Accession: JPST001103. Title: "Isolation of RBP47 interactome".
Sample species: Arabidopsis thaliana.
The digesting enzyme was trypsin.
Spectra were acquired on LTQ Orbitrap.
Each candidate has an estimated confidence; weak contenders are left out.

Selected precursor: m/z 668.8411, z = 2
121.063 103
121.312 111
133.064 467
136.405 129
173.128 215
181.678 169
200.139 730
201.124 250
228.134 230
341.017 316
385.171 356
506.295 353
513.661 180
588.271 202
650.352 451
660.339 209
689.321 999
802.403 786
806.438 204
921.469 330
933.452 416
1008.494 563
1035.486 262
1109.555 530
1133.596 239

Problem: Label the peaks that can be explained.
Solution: 506.295 (y4); 650.352 (y6 +GS); 806.438 (y8 +GV); 921.469 (y9 +N[Deamidated]); 1008.494 (y10 +S); 1109.555 (y11 +T); 228.134 (b2 +NL); 588.271 (b6); 200.139 (a2); 660.339 (precursor-NH3^2)

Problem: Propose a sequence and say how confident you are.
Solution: NLTSN[Deamidated]GVGSPVYK
ID confidence: very high, 99%
Not ruled out: n/a

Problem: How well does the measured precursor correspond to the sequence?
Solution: Theory gives m/z 668.8408; the error is then +0.4 ppm.

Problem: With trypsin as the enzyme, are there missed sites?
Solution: No missed cleavages.

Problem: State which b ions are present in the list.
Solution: b2 and b6.

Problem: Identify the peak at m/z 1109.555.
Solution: The peak at m/z 1109.555 is the ion y11, which here means the last 11 residues (TSNGVGSPVYK), charge 1+.